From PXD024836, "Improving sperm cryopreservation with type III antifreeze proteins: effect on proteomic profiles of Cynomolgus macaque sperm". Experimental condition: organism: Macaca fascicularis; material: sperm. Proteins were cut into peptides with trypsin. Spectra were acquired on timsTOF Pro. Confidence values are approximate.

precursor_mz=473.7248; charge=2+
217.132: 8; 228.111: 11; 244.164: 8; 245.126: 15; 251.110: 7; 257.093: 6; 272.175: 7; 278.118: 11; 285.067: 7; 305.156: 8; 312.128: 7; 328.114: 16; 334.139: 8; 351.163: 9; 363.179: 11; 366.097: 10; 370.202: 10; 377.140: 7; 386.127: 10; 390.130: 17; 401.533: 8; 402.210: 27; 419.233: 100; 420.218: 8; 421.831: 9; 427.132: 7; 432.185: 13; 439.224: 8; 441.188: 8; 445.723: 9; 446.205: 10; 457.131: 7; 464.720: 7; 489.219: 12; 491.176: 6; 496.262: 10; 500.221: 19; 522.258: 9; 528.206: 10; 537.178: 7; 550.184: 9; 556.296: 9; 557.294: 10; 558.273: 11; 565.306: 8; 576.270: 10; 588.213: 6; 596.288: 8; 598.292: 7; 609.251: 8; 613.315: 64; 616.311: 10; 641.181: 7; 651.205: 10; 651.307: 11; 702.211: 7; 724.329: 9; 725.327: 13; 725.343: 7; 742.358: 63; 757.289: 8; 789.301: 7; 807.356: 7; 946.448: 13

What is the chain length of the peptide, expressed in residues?
Length: 8 residues.

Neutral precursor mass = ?
The calculation (m/z − 1.00728) × 2 returns 945.435 Da.

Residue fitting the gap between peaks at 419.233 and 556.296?
The difference is 137.063, which corresponds to histidine (H), residue mass 137.059.

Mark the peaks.
y3 +PFR: 419.23
y4 +H: 556.30
y5 +G: 613.32
y6 +E: 742.36
b3 +GFE: 334.14
y2-NH3: 305.16
y3-NH3: 402.21
y5-NH3: 596.29
y6-NH3: 725.34
p-H2O²⁺: 464.72
p: 946.45

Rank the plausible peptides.
GFEGHPFR 98%

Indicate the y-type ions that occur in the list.
y3, y4, y5 and y6.

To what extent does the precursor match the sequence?
m/z calculated: 473.7301. Resulting error: -11.2 ppm.